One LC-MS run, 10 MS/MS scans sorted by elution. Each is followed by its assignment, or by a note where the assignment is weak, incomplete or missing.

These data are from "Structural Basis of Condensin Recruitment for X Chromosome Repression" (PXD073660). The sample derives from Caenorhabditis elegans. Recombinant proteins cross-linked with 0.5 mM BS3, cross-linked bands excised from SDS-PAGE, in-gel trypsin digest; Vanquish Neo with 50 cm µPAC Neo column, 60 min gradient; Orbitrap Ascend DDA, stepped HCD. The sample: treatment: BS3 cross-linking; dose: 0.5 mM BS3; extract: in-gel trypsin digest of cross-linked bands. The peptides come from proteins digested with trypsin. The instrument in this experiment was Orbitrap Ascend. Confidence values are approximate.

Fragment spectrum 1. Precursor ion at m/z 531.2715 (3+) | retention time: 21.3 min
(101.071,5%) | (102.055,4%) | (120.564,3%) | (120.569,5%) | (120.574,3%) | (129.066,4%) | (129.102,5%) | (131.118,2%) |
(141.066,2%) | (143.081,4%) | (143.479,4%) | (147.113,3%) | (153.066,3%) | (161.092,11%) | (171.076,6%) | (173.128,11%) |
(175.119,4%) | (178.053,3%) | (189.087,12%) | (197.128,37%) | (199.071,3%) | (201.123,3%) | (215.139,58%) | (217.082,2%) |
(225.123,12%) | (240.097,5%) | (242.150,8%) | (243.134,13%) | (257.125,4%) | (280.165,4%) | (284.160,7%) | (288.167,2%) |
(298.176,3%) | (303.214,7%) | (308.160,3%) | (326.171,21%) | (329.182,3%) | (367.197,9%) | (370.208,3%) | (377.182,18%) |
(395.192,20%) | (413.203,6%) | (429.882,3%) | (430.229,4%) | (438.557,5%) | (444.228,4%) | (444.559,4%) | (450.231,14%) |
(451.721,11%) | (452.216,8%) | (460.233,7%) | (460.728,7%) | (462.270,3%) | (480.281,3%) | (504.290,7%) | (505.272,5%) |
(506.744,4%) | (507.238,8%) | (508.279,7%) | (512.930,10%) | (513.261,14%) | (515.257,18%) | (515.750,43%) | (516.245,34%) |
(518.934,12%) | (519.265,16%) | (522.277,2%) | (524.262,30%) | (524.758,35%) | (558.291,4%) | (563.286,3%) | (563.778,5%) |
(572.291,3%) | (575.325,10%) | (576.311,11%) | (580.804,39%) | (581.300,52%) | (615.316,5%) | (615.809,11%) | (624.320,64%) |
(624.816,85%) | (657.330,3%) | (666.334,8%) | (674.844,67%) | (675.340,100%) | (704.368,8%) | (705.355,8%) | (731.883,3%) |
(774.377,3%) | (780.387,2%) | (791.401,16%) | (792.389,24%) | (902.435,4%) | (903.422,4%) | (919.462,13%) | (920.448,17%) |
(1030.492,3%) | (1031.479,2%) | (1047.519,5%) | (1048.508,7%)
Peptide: ELTSLQQSEASN(deam)RK (weak); else ELTSLQQ(deam)SEASNRK (very weak); else ELTSLQ(deam)QSEASNRK (very weak)
Organism: Caenorhabditis elegans
Marked peaks for the first candidate: Imm-Q (101.071), a1 (102.055), y1-H2O (129.102), y1 (147.113), int(TS-CO) (161.092), int(TS-H2O) (171.076), int(SL-CO) (173.128), int(TS) (189.087), int(SE-H2O) (199.071), int(SL) (201.123), a2 (215.139), int(SE) (217.082), b2-H2O (225.123), int(LQ) (242.150), b2 (243.134), int(QQ) (257.125), y2 (303.214), b3-H2O (326.171), int(SLQ) (329.182), int(LQQ) (370.208), b4-H2O (413.203), int(TSLQ) (430.229), y8-H2O 2+ (451.721), y8-NH3 2+ (452.216), y8 2+ (460.728), y4 (505.272), y9-H2O 2+ (515.750), y9-NH3 2+ (516.245), y9 2+ (524.758), y10-H2O 2+ (572.291), y5 (576.311), y10 2+ (581.300), y11-H2O 2+ (615.809), y11 2+ (624.816), y12-H2O 2+ (666.334), y12 2+ (675.340), y6 (705.355), y13 2+ (731.883), y7-H2O (774.377), y7 (792.389), y8-H2O (902.435), y8-NH3 (903.422), y8 (920.448), y9-H2O (1030.492), y9-NH3 (1031.479), y9 (1048.508)

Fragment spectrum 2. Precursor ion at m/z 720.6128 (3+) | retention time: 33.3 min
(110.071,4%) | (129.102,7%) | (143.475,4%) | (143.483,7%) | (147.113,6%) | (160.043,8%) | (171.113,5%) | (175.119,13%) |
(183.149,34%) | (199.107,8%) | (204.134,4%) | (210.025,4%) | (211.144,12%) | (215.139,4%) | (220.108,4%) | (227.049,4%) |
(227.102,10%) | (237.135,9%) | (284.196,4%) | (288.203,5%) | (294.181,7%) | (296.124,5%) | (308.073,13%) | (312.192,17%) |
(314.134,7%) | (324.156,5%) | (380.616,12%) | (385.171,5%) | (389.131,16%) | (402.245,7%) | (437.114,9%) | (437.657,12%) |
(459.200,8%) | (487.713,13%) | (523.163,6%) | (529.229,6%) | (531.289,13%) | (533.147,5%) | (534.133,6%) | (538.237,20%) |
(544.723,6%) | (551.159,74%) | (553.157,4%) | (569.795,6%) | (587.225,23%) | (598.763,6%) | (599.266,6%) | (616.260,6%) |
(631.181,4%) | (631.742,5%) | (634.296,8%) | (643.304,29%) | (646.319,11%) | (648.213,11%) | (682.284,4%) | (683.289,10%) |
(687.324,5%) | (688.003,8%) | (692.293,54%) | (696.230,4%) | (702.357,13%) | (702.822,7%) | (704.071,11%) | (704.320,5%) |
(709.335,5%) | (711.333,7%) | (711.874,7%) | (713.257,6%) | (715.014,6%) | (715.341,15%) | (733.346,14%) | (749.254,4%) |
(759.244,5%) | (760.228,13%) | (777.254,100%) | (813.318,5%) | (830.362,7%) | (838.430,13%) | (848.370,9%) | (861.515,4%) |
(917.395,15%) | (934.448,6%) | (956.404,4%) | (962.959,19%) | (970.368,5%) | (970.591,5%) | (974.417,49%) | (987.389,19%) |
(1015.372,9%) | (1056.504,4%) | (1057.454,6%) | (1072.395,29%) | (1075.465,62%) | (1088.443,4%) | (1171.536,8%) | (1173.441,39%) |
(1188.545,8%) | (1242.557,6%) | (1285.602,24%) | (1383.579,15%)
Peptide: C(cam)M(ox)ENPEPITGS(ph)DSDENLR (moderate); else C(cam)M(ox)ENPEPITGSDS(ph)DENLR (very weak)
Organism: Caenorhabditis elegans
Marked peaks for the first candidate: y1 (175.119), int(PI-CO) (183.149), int(PE-CO) (199.107), int(PI) (211.144), int(IT) (215.139), int(PE) (227.102), y2 (288.203), int(PIT-H2O) (294.181), b2 (308.073), int(PIT) (312.192), int(PEP) (324.156), y3 (402.245), b3 (437.114), y8-H3PO4 2+ (459.200), y9-H3PO4 2+ (487.713), a4 (523.163), y4 (531.289), b4-H2O (533.147), b4-NH3 (534.133), y10-H3PO4 2+ (538.237), b4 (551.159), y10 2+ (587.225), b5-NH3 (631.181), y12-H3PO4 2+ (643.304), y5 (646.319), b5 (648.213), y12-H2O 2+ (683.289), y12 2+ (692.293), b6-CH4SO (713.257), y6-H2O (715.341), y6 (733.346), a6 (749.254), b6-H2O (759.244), b6-NH3 (760.228), b6 (777.254), y7-H2O (830.362), y7 (848.370), y8-H3PO4 (917.395), b8-NH3 (970.368), y9-H3PO4 (974.417), b8 (987.389), y8 (1015.372), y9 (1072.395), y10-H3PO4 (1075.465), b9 (1088.443), y10 (1173.441), y11-H3PO4 (1188.545), y12-H3PO4 (1285.602), y12 (1383.579)

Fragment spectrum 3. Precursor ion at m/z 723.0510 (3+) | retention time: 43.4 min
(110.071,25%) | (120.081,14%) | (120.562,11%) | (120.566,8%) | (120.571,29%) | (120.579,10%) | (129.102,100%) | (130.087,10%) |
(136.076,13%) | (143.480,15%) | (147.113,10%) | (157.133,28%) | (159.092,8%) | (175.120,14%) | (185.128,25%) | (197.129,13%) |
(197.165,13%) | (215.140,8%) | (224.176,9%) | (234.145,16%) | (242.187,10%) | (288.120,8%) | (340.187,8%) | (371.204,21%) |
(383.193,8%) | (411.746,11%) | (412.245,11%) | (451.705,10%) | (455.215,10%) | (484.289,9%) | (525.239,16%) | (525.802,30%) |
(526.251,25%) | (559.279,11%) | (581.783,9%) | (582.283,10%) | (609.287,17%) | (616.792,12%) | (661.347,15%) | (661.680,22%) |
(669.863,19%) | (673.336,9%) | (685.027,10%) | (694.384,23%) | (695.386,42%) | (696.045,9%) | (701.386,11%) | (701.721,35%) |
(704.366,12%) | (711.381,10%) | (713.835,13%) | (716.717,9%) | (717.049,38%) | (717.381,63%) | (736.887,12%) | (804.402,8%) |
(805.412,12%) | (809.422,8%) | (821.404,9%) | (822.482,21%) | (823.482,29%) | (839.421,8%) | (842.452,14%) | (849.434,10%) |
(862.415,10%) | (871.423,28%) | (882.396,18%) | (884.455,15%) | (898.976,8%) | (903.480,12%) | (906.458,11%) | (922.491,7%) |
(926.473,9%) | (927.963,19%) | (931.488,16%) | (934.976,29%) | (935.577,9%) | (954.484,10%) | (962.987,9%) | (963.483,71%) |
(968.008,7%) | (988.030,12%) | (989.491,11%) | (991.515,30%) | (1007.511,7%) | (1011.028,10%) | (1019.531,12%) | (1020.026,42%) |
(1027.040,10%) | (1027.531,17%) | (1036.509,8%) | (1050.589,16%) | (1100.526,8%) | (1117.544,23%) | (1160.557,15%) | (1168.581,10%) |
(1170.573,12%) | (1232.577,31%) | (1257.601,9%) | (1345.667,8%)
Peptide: KLALTASHIN(deam)QM(ox)FPNIHSK (very strong)
Modified residues: deamidation on N10 and oxidation on M12 | Elemental formula: C96H155N27O28S | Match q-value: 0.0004 | Organism: Caenorhabditis elegans
Marked peaks: Imm-H (110.071), Imm-F (120.081), y1-H2O (129.102), y1-NH3 (130.087), y1 (147.113), int(LA-CO) (157.133), int(LA) (185.128), int(LT-H2O) (197.129), int(LT) (215.140), b2-H2O (224.176), y2 (234.145), b2 (242.187), y3 (371.204), b8 2+ (411.746), b8 2+ isotope (412.245), y4 (484.289), b10 2+ (525.802), y9 2+ (559.279), y10 2+ (616.792), y11 2+ (673.336), y6 (695.386), precursor-CH4SO 3+ (701.721), precursor-H2O 3+ (717.049), precursor-NH3 3+ (717.381), b13 2+ (736.887), b8 (822.482), y15-CH4SO 2+ (839.421), y7 (842.452), y15-H2O 2+ (862.415), y15 2+ (871.423), b16 2+ (898.976), y16 2+ (927.963), y17-CH4SO 2+ (931.488), b9 (935.577), y17-H2O 2+ (954.484), y17 2+ (963.483), y18-CH4SO 2+ (988.030), y8 (989.491), b18 2+ (1011.028), y18 2+ (1020.026), b10 (1050.589), y9-NH3 (1100.526), y9 (1117.544), y10-CH4SO (1168.581), y10 (1232.577), y11 (1345.667)

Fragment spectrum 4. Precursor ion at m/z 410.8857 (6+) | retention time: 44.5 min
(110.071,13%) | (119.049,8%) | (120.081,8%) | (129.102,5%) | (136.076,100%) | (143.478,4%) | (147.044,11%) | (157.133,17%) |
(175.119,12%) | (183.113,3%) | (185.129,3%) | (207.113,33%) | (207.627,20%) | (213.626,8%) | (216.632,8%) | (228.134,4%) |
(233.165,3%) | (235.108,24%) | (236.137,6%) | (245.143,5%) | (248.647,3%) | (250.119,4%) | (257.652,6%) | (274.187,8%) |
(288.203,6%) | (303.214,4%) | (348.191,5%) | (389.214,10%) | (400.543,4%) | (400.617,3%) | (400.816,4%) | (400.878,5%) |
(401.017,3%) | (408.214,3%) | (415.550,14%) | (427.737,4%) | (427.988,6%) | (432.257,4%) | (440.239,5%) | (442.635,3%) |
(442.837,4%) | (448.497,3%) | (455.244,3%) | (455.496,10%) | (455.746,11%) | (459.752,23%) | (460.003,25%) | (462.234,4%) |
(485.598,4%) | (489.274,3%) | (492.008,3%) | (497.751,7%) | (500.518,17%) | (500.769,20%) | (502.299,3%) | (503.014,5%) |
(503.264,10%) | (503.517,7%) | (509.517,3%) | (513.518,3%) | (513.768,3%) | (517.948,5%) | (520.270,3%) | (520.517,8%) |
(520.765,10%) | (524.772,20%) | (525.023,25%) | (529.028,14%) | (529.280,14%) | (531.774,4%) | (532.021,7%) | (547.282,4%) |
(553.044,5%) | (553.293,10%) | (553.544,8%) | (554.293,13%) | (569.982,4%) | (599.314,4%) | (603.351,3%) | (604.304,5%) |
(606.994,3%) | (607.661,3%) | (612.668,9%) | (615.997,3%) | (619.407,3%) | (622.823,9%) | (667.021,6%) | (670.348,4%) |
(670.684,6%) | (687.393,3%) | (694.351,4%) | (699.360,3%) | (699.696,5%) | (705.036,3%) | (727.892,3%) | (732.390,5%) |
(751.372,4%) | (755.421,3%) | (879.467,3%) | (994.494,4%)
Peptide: YALNYQRPPLHIDK(cam)FDEKR (weak); else YALNYQRPPLHIDKFD(cam)EKR (very weak); else YALNYQRPPLHIDKFDE(cam)KR (very weak)
Marked peaks for the first candidate: Imm-H (110.071), Imm-F (120.081), Imm-Y (136.076), int(AL-CO) (157.133), y1 (175.119), int(AL) (185.129), a2 (207.113), y3-H2O 2+ (207.627), y3 2+ (216.632), int(LN) (228.134), b2 (235.108), y2 (303.214), b3 (348.191), y9 3+ (415.550), y3 (432.257), y6 2+ (440.239), b4 (462.234), y11 3+ (485.598), y7 2+ (497.751), y12 3+ (517.948), y4 (547.282), y8 2+ (554.293), y13 3+ (569.982), y14 3+ (612.668), y9 2+ (622.823), y15 3+ (667.021), y5 (694.351), y16 3+ (705.036), y11 2+ (727.892), y6 (879.467), y7 (994.494)

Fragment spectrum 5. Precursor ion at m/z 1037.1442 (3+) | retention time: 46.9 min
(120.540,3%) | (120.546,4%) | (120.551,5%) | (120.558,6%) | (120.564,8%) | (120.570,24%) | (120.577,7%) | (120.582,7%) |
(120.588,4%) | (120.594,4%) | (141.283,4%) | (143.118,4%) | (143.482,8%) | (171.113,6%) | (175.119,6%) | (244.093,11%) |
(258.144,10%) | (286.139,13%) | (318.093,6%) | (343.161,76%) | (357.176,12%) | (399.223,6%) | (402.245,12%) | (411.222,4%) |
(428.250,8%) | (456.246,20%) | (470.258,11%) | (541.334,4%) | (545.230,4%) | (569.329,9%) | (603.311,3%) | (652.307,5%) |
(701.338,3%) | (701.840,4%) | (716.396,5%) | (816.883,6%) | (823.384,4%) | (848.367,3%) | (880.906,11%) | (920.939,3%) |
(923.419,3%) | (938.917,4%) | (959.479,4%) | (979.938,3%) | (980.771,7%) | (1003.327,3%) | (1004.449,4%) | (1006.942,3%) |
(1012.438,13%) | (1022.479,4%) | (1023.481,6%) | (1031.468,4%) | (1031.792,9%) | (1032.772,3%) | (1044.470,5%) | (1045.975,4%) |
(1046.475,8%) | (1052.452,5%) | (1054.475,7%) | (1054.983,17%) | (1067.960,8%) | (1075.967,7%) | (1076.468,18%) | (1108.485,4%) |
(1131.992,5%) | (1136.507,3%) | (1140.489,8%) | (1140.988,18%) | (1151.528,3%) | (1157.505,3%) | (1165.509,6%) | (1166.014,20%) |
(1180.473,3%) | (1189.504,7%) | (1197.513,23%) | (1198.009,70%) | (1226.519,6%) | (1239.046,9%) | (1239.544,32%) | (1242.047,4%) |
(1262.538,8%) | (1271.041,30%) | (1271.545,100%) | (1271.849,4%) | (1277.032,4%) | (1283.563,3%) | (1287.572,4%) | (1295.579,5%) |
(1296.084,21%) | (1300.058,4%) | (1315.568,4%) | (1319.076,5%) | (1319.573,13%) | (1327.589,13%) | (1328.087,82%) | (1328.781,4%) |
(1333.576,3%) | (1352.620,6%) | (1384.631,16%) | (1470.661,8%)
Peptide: VAD(cam)ILFNEQM(ox)DETEVEERNEQDVQR (very weak); else (cam)-VADILFNEQM(ox)DETEVEERNEQDVQR (very weak)
Marked peaks for the first candidate: a2 (143.118), b2 (171.113), y1 (175.119), b3 (343.161), int(AD(cam)I) (357.176), int(D(cam)IL) (399.223), y3 (402.245), a4 (428.250), b4 (456.246), int(AD(cam)IL) (470.258), a5 (541.334), b5 (569.329), y11 2+ (701.338), y11 2+ isotope (701.840), b6 (716.396), y14 2+ (880.906), b8 (959.479), precursor-NH3 3+ (1031.468), y17 2+ (1075.967), y17 2+ isotope (1076.468), y18-CH4SO 2+ (1108.485), y18 2+ (1140.489), y18 2+ isotope (1140.988), y19-CH4SO 2+ (1165.509), y19 2+ (1197.513), y20-CH4SO 2+ (1239.046), y20-NH3 2+ (1262.538), y20 2+ (1271.041), y21-CH4SO 2+ (1295.579), y21-NH3 2+ (1319.076), y21-NH3 2+ isotope (1319.573), y21 2+ (1327.589)

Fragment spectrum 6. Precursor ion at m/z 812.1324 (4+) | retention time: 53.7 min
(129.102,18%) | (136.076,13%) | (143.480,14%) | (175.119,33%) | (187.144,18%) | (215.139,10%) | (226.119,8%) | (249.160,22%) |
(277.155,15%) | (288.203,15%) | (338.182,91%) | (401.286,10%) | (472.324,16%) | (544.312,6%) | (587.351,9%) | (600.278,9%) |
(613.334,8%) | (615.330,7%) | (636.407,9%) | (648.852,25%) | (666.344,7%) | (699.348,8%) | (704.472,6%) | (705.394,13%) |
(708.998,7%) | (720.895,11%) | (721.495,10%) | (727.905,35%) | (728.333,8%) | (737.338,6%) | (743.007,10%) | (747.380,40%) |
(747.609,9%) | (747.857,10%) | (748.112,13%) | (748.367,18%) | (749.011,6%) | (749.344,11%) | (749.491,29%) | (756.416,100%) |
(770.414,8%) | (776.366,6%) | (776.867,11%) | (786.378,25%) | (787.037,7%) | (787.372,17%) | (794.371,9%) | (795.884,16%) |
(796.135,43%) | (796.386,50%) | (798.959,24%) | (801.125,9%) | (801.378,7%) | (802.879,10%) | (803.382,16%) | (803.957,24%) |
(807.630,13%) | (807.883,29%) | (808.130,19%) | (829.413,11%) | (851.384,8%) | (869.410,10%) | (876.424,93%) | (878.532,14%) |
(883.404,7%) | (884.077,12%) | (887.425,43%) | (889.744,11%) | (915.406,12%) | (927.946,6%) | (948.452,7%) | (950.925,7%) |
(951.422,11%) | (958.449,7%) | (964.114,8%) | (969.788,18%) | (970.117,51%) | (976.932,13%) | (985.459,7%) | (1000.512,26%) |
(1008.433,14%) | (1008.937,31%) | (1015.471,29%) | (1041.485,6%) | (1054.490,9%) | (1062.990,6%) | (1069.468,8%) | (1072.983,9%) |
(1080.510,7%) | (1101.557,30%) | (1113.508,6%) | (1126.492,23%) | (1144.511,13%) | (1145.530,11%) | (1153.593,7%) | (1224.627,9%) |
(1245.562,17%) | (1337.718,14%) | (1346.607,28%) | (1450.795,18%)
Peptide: AADDRN(deam)ETGRPATPTM(ox)EADKTLTSVFDYR (very weak)
Marked peaks: Imm-Y (136.076), y1 (175.119), y2 (338.182), y4 (600.278), y10 2+ (615.330), y5 (699.348), y26 4+ (747.857), y26 4+ isotope (748.112), y26 4+ 2nd isotope (748.367), b21 3+ (749.344), y6 (786.378), b22 3+ (787.037), b22 3+ isotope (787.372), y28 4+ (794.371), precursor-CH4SO 4+ (796.135), precursor-CH4SO 4+ isotope (796.386), precursor-H2O 4+ (807.630), precursor-NH3 4+ (807.883), precursor-NH3 4+ isotope (808.130), b16 2+ (851.384), y7-H2O (869.410), y7 (887.425), b18 2+ (951.422), b27 3+ (970.117), y8 (1000.512), b19 2+ (1008.937), b10-H2O (1069.468), b20 2+ (1072.983), y9 (1101.557)

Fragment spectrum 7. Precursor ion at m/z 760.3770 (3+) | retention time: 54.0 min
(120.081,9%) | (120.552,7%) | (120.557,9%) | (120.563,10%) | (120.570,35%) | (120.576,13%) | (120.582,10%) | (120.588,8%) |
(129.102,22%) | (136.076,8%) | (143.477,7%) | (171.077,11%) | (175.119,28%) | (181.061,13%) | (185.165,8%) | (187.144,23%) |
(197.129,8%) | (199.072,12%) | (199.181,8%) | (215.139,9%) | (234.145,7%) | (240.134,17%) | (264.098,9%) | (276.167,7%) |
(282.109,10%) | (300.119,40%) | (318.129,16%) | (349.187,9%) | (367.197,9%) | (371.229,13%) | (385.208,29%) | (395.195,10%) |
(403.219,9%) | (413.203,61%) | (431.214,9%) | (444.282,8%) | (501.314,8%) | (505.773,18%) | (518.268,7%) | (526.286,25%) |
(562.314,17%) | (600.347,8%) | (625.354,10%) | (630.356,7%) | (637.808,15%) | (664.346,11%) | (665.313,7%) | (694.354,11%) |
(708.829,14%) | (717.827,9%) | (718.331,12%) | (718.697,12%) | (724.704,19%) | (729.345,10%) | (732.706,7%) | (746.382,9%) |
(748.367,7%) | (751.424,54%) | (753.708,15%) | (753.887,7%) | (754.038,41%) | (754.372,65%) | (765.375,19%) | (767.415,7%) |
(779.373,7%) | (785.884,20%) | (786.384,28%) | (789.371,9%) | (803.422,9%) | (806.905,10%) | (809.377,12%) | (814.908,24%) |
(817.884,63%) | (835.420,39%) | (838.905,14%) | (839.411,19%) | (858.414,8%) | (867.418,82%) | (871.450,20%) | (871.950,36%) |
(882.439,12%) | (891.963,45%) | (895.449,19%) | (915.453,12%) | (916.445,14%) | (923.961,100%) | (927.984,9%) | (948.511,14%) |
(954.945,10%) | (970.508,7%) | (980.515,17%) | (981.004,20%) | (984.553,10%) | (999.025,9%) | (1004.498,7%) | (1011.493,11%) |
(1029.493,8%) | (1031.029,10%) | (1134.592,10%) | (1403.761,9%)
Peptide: EKIEMLDLC(cam)LKDHEVNIR with an aluminium ion in place of three protons (+23.958 Da); the site is not settled (weak)
Marked peaks: b2-H2O 2+ (120.570), y1 (175.119), b2-H2O (240.134), b3 (371.229), y4 (501.314), y8 2+ (505.773), y9 2+ (562.314), y5 (630.356), precursor-H2O 3+ (754.372), y6 (767.415), y7 (882.439), y15 2+ (954.945), y16 2+ (1011.493)

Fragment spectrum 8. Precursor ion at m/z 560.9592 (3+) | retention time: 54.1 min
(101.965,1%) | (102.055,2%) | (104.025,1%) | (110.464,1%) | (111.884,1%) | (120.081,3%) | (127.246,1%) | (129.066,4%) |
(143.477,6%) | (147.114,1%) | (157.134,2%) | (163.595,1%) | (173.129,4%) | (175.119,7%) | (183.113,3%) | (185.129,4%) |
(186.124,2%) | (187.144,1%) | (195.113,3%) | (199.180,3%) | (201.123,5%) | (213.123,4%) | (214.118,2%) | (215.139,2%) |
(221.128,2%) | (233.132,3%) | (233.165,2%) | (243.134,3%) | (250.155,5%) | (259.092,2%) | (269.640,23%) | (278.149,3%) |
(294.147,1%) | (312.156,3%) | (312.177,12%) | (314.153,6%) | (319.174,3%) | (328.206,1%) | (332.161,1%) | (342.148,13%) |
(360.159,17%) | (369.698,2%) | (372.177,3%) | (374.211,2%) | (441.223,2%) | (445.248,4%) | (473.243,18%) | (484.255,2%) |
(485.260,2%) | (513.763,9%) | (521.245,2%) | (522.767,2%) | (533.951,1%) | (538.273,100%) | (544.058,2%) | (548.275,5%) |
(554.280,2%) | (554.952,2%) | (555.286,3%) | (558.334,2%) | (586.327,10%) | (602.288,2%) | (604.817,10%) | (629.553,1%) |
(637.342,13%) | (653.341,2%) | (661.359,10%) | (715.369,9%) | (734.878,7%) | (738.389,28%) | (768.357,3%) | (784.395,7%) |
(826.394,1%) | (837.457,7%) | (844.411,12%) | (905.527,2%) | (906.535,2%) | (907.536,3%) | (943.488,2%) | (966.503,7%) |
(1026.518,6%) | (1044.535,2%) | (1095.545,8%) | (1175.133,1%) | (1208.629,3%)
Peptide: LS(fo)MIIEEVTVPEHR (very weak); else (fo)-LSMIIEEVTVPEHR (very weak)
Marked peaks for the first candidate: Imm-E (102.055), y1 (175.119), a2 (201.123), int(IE-CO) (215.139), int(IE) (243.134), int(EE) (259.092), y4 2+ (269.640), y2 (312.177), y5 2+ (319.174), a3 (332.161), b3-H2O (342.148), b3 (360.159), y6 2+ (369.698), int(IEE) (372.177), y3 (441.223), a4 (445.248), b4 (473.243), int(IIEE) (485.260), y4-NH3 (521.245), y4 (538.273), y9 2+ (548.275), precursor-H2O 3+ (554.952), precursor-NH3 3+ (555.286), a5 (558.334), b5 (586.327), y10 2+ (604.817), y5 (637.342), y11 2+ (661.359), b6 (715.369), y6 (738.389), y13 2+ (784.395), b7-H2O (826.394), y7 (837.457), b7 (844.411), b8 (943.488), y8 (966.503), b9-H2O (1026.518), b9 (1044.535), y9 (1095.545), y10 (1208.629)

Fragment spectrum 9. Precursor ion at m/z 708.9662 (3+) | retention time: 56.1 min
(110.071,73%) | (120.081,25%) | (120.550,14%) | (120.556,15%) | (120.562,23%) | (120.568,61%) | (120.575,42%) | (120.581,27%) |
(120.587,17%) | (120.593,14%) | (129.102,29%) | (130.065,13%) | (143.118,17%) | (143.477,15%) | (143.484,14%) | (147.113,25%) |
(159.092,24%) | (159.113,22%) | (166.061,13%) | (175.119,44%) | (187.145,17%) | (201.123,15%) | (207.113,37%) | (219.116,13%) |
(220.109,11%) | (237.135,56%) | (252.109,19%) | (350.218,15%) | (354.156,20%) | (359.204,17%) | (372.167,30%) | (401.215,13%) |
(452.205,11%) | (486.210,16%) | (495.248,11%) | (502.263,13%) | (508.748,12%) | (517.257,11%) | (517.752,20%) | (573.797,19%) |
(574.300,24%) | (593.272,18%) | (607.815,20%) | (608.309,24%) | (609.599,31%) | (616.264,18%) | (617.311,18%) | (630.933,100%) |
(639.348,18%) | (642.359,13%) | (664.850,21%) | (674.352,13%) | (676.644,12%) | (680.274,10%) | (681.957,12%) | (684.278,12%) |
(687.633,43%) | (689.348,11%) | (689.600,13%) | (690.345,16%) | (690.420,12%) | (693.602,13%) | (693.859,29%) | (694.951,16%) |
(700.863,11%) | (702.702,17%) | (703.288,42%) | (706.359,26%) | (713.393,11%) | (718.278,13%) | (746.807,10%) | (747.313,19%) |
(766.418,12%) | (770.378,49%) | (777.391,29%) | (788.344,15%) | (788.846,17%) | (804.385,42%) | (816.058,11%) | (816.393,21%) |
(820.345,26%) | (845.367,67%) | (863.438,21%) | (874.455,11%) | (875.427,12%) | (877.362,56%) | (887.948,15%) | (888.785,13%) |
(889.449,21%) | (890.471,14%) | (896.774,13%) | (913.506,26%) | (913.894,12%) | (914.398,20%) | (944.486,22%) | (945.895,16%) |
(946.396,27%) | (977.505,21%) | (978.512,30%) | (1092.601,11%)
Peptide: SFHNFFDM(ox)WANSTTPER with a sodium ion in place of a proton (+21.982 Da) (unlocalised) (strong); else SFHNFFDMW(ox)ANSTTPER plus a sodium ion in place of a proton (+21.982 Da), site not determined (very weak)
Organism: Caenorhabditis elegans
Marked peaks for the first candidate: Imm-H (110.071), Imm-F (120.081), Imm-W (159.092), y1 (175.119), a2 (207.113), b3-H2O (354.156), b3 (372.167), y3 (401.215), b4 (486.210), y4 (502.263), y15 3+ (630.933), precursor-CH4SO 3+ (687.633), y6 (690.345), precursor-NH3 3+ (703.288), b11 2+ (718.278), y12 2+ (746.807), y12 2+ isotope (747.313), y13-CH4SO 2+ (788.344), y13-CH4SO 2+ isotope (788.846), y7 (804.385), y13 2+ (820.345), y14-CH4SO 2+ (845.367), y8 (875.427), y14 2+ (877.362), y15-CH4SO 2+ (913.894), y15-CH4SO 2+ isotope (914.398), y15 2+ (945.895), y15 2+ isotope (946.396)

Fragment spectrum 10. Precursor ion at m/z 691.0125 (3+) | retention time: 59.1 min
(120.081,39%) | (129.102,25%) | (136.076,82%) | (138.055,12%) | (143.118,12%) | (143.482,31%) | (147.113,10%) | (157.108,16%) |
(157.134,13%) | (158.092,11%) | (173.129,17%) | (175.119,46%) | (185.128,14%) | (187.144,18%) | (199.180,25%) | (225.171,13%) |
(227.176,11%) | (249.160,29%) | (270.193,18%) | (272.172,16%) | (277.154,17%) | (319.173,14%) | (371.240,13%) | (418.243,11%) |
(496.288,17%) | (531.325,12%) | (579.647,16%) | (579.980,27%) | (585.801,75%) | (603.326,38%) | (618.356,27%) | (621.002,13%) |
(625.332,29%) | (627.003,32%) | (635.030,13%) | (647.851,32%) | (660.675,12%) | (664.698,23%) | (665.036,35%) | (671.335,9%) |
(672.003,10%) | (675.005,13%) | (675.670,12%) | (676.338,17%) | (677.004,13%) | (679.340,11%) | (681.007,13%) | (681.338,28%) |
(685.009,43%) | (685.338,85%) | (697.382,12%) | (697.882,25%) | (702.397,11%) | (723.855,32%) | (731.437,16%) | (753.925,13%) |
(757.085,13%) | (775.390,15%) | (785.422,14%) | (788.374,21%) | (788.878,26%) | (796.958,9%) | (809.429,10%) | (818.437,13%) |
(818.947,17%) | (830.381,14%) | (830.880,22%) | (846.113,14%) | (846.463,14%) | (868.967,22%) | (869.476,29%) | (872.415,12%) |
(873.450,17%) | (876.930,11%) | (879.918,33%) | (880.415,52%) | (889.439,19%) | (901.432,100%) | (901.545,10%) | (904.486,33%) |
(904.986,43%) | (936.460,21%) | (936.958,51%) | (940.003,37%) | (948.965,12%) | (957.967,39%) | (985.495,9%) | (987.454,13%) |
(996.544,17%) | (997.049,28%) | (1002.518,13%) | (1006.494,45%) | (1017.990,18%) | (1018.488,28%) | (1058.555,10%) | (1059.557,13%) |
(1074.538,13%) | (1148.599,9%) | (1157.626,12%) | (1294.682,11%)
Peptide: RIPEEFESC(cam)GLLSIVGSR plus a sodium ion in place of a proton (+21.982 Da), site not determined (strong)
Organism: Caenorhabditis elegans
Marked peaks: Imm-F (120.081), y1-H2O (157.108), y1-NH3 (158.092), y1 (175.119), b2 (270.193), y3 (319.173), y4 (418.243), b4 (496.288), y5 (531.325), y6 (618.356), b5 (625.332), precursor-H2O 3+ (685.009), precursor-NH3 3+ (685.338), y13 2+ (723.855), y7 (731.437), y14 2+ (788.374), y14 2+ isotope (788.878), b15 2+ (876.930), y16 2+ (901.432), y9 (901.545), b17 2+ (948.965), y17 2+ (957.967), y11 (1148.599)